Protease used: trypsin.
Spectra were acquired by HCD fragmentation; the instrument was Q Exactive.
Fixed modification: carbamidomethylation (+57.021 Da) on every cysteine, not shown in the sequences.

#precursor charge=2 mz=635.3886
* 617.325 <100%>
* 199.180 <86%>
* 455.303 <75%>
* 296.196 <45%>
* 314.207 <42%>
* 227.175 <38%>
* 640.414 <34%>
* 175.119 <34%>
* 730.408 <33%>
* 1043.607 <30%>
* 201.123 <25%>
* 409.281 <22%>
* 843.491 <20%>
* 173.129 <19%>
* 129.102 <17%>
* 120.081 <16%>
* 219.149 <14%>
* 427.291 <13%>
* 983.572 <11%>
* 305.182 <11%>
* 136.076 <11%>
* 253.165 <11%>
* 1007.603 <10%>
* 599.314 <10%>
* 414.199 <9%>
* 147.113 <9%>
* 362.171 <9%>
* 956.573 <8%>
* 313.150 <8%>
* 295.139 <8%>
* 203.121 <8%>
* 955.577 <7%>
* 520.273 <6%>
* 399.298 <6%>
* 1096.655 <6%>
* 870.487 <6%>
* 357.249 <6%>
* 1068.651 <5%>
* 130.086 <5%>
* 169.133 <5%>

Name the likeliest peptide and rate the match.
- IISIILPSQTGK: 90%

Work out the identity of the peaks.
{"y1-H2O": 129.10, "y1-NH3": 130.09, "y1": 147.11, "internal IS-CO": 173.13, "a2": 199.18, "internal IS": 201.12, "b2": 227.18, "internal PSQ-H2O": 295.14, "b3-H2O": 296.20, "y3": 305.18, "internal PSQ": 313.15, "b3": 314.21, "a4": 399.30, "b4-H2O": 409.28, "internal PSQT": 414.20, "b4": 427.29, "y5": 520.27, "y6-H2O": 599.31, "y6": 617.33, "y7": 730.41, "y8": 843.49, "y9": 956.57, "y10": 1043.61}

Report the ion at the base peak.
The peak at m/z 617.325 comes from y6, that is, the last 6 residues (PSQTGK), charge 1+.

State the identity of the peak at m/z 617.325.
m/z 617.325: y6, the last 6 residues (PSQTGK), charge 1+.

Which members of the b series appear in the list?
b2, b3 and b4.

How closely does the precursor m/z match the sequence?
Using the theoretical m/z of 635.3925, one obtains an error of -6.1 ppm.